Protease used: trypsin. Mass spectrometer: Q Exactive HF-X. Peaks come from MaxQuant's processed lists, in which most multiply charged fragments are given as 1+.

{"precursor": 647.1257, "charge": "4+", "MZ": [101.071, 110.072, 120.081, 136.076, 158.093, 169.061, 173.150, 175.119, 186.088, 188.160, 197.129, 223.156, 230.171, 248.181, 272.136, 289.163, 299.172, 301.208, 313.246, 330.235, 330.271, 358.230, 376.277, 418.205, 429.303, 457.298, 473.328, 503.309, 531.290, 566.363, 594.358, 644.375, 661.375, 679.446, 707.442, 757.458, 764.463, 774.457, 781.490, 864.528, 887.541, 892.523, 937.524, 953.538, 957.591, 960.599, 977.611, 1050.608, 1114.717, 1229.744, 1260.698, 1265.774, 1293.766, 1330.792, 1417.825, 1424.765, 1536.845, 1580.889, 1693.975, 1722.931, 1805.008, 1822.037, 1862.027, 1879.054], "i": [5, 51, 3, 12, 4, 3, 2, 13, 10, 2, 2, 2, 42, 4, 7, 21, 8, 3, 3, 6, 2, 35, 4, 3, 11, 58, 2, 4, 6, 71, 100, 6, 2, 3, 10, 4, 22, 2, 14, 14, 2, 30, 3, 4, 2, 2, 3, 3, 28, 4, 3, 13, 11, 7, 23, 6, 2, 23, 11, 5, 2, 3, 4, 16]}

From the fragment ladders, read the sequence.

A precursor at m/z 647.1257 with charge 4+ means a neutral mass of 2584.474 Da.

With water plus a proton (19.018) as the starting point, the y ladder from the C-terminus reads:
y1 175.119: +156.101 = R
y2 289.163: +114.044 = N
y3 418.205: +129.042 = E
y4 531.290: +113.085 = L/I
y5 644.375: +113.085 = L/I
y6 757.458: +113.083 = L/I
y7 1114.717: +357.259 = K(+229.16)
y8 1229.744: +115.027 = D
y9 1330.792: +101.048 = T
y10 1417.825: +87.033 = S
y11 1580.889: +163.064 = Y
y12 1693.975: +113.086 = L/I
y13 1822.037: +128.062 = Q
y14 1879.054: +57.017 = G
MH+ exceeds the last y ion by 706.43, corresponding to a gap, not read here

The b ions, taken from the N-terminus, build up from a proton (1.007):
b1 358.230: +357.223 = Q with the terminal +229.16
b2 457.298: +99.068 = V
b3 594.358: +137.060 = H
b4 707.442: +113.084 = L/I
b5 764.463: +57.021 = G
b6 892.523: +128.060 = Q

The peptide comes out as (+229.16)-QVHIGQLYSTDK(+229.16)LIIENR, calculated mass 2584.474 Da. The masses do not tell L from I, so that choice is not read from the ladders.

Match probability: 99%
Peak identities:
594.358,b_3+
566.363,a_3+
457.298,b_2+
110.072,immonium H
230.171,cleaved tag
358.230,b_1+
892.523,b_6+
1114.717,y_7+
1417.825,y_10+
1580.889,y_11+
764.463,b_5+
289.163,y_2+
1879.054,y_14+
864.528,a_6+
175.119,y_1+
136.076,immonium Y
429.303,a_2+
1693.975,y_12+
186.088,internal GQ
707.442,b_4+
299.172,internal IGQ
1330.792,y_9+
272.136,y_2-NH3+
330.235,a_1+
531.290,y_4+
644.375,y_5+
101.071,immonium Q
503.309,b_7++
1862.027,y_14-NH3+
757.458,y_6+
158.093,y_1-NH3+
1229.744,y_8+
679.446,a_4+
418.205,y_3+
1822.037,y_13+
1805.008,y_13-NH3+
661.375,internal STDK(+229.16)